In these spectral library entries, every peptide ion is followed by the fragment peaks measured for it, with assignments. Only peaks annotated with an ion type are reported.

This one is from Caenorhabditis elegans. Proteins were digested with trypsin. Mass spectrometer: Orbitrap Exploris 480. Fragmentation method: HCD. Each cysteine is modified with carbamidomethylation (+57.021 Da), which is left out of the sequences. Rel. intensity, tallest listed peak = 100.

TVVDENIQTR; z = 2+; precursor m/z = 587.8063
(173.1275) 100.00 a2
(974.4858) 75.88 y8
(201.1222) 51.95 b2
(875.4142) 39.09 y7
(760.3950) 18.09 y6
(631.3488) 11.64 y5
(404.2225) 7.15 y3
(175.1178) 6.16 y1
(215.1017) 5.28 internal VD
(517.3044) 3.92 y4
(187.1064) 3.87 internal VD-CO
(957.4631) 3.18 y8-NH3
(276.1661) 2.91 y2
(300.1933) 2.75 b3
(158.0910) 2.53 y1-NH3
(183.1117) 2.38 b2-H2O
(743.3724) 2.19 y6-NH3
(387.1910) 2.14 y3-NH3
Assignment confidence: 99%

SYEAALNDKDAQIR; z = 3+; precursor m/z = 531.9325
(223.1067) 100.00 a2
(672.3456) 32.69 y12^2+
(607.8244) 26.32 y11^2+
(251.1026) 21.94 b2
(959.4820) 20.00 y8
(136.0749) 17.05 imm Y
(663.3419) 15.31 y12-H2O^2+
(572.3071) 14.00 y10^2+
(536.7895) 13.44 y9^2+
(272.1227) 9.32 internal EAA
(602.3254) 8.93 y5
(845.4457) 8.87 y7
(730.4168) 8.80 y6
(487.2979) 8.21 y4
(175.1184) 7.77 y1
(480.2468) 7.42 y8^2+
(942.4614) 6.56 y8-NH3
(201.0870) 5.67 internal EA
(1072.5773) 4.46 y9
(563.7986) 3.25 y10-NH3^2+
(288.2018) 3.16 y2
(173.0909) 2.92 internal EA-CO
(256.1638) 2.48 internal AAL
(380.1426) 2.48 b3
(254.1110) 2.42 internal EAA-H2O
Assignment confidence: 99%

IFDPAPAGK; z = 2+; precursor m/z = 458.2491
(540.3111) 100.00 y6
(372.2210) 95.21 y4
(233.1634) 72.17 a2
(120.0801) 69.43 imm F
(655.3384) 49.95 y7
(802.4062) 27.34 y8
(129.1016) 26.93 y1-H2O
(147.1118) 22.05 y1
(261.1581) 17.69 b2
(443.2601) 15.23 y5
(130.0855) 13.05 y1-NH3
(376.1835) 8.86 b3
(270.6584) 7.41 y6^2+
Assignment confidence: 99%

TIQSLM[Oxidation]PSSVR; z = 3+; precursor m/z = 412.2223
(545.3017) 100.00 y5
(187.1431) 76.51 a2
(273.1543) 14.60 y5^2+
(175.1181) 14.25 y1
(448.2498) 11.73 y4
(215.1403) 10.58 b2
(361.2174) 10.11 y3
(527.2907) 10.02 y5-H2O
(430.2289) 9.44 b4
(525.2990) 8.83 b5-H2O
(528.2795) 8.01 y5-NH3
(198.0868) 8.00 internal QS-H2O
(501.7480) 7.48 y9-H2O^2+
(343.1967) 7.02 b3
(216.0961) 6.19 internal QS
(175.0707) 6.12 internal SS
(311.1714) 5.62 internal IQS-H2O
(314.6740) 4.73 y6-CH4SO^2+
(692.3333) 3.71 y6
(329.1814) 3.34 internal IQS
(346.6764) 3.00 y6^2+
(394.2117) 2.98 y7-H2O^2+
(875.4336) 2.94 y8-NH3
(242.1488) 2.71 internal IQ
(201.1240) 2.48 internal SL
Assignment confidence: 90%

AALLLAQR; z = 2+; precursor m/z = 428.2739
(487.2958) 100.00 y4
(600.3792) 81.30 y5
(256.1639) 39.28 b3
(374.2122) 39.23 y3
(175.1179) 31.15 y1
(713.4628) 30.59 y6
(199.1793) 27.39 internal LL-CO
(143.0808) 24.04 b2
(227.1737) 16.80 internal LL
(369.2488) 6.32 b4
(157.1330) 6.11 internal AL-CO
(185.1271) 5.98 internal AL
(303.1750) 5.69 y2
(357.1850) 5.27 y3-NH3
(286.1494) 4.53 y2-NH3
(298.2108) 4.25 internal ALL
(784.4977) 4.25 y7
(470.2664) 4.14 y4-NH3
Assignment confidence: 99%